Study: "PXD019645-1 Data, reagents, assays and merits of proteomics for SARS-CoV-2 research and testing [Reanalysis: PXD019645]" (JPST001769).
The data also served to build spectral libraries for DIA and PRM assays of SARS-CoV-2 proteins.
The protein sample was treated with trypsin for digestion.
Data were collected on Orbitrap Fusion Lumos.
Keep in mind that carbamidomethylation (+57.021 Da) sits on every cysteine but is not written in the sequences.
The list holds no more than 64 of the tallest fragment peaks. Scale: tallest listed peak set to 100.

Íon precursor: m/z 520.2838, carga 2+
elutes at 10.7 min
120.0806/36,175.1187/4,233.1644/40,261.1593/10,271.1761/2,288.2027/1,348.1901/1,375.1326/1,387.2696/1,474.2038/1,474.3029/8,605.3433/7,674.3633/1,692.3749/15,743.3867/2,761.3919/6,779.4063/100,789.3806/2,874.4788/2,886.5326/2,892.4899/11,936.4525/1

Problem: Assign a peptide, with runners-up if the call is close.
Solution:
1) FLSSMSVLR (confidence 99%)

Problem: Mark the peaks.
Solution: 120.0806: Imm-F, 175.1187: y1+, 233.1644: a2+, 261.1593: b2+, 271.1761: y2-NH3+, 288.2027: y2+, 348.1901: b3+, 387.2696: y3+, 474.3029: y4+, 605.3433: y5+, 674.3633: y6-H2O+, 692.3749: y6+, 761.3919: y7-H2O+, 779.4063: y7+, 874.4788: y8-H2O+, 892.4899: y8+

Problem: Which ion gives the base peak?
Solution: m/z 779.4063 is labelled y7+, which refers to the last 7 residues (SSMSVLR), charge 1+.

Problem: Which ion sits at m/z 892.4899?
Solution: Peak at m/z 892.4899, assigned y8+: the last 8 residues (LSSMSVLR), charge 1+.